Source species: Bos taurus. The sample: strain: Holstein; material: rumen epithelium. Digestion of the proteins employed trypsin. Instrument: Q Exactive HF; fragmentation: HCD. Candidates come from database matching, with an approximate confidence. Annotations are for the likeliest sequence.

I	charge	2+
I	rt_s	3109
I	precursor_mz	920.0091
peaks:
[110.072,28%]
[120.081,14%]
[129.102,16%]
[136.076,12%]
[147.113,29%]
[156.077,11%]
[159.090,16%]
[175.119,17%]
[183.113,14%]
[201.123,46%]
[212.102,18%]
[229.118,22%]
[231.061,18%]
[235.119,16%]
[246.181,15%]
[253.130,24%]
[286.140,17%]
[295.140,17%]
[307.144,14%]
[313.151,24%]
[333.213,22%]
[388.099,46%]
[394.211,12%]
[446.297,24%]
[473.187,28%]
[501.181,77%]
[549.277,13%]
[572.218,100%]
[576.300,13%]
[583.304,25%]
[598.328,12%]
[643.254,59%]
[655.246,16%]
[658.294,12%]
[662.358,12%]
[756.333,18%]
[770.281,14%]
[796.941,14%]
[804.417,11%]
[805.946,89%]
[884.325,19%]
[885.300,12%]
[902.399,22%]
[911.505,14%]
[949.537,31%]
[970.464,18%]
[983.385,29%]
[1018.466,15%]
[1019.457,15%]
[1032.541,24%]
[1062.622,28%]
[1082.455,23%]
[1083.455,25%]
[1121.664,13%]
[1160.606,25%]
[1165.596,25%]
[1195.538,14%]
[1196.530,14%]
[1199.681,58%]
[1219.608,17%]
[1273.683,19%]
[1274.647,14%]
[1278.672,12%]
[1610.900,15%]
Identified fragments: 147.11 is y1+, 246.18 is y2+, 333.21 is y3+, 446.30 is y4+, 949.54 is y8+, 1062.62 is y9+, 1199.68 is y10+, 1610.90 is y14+, 805.95 is y14++, 229.12 is b2+, 1165.60 is b10+, 583.30 is b10++, 1278.67 is b11+, 129.10 is y1-H2O+, 796.94 is y14-H2O++, 201.12 is a2+, 295.14 is internal-PNT-H2O, 313.15 is internal-PNT, 549.28 is internal-PNTVH, 662.36 is internal-PNTVHL, 110.07 is imm H, 120.08 is imm F
Hits:
1. EVPNTVHLFQLDISVK	confident, 99%
PTMs: none
Matched intensity: 38%
Protein match: NADH dehydrogenase [ubiquinone] 1 alpha subcomplex subunit 6 (NDUFA6, Q02366)
Observed mass: 1838.004 Da